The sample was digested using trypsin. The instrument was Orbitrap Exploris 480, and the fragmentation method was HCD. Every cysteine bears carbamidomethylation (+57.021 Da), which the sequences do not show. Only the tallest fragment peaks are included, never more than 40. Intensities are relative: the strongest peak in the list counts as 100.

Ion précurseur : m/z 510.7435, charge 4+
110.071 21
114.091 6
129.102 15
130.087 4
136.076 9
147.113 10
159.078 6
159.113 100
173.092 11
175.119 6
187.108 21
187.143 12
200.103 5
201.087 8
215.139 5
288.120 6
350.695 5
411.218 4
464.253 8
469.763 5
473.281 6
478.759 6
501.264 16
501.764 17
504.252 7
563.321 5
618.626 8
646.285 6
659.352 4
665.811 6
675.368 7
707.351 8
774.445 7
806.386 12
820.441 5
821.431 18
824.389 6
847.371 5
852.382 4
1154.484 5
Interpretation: SVTGEVHHADSGYHVIGM(+15.99)K
Confidence in the match: 0.90
Modified residues: oxidation on M18
Calculated mass: 2038.9531 Da
Matched intensity: 54%
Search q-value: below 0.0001
Neutral mass: 2038.945 Da
Ions assigned: 110.071 is immonium H, 129.102 is y1-H2O, 130.087 is y1-NH3, 136.076 is immonium Y, 147.113 is y1, 159.078 is int. TG, 159.113 is a2, 187.108 is b2, 288.120 is int. TGE, 350.695 is y6^2+, 464.253 is y4, 504.252 is y9^2+, 563.321 is y5, 618.626 is y17^3+, 665.811 is y12^2+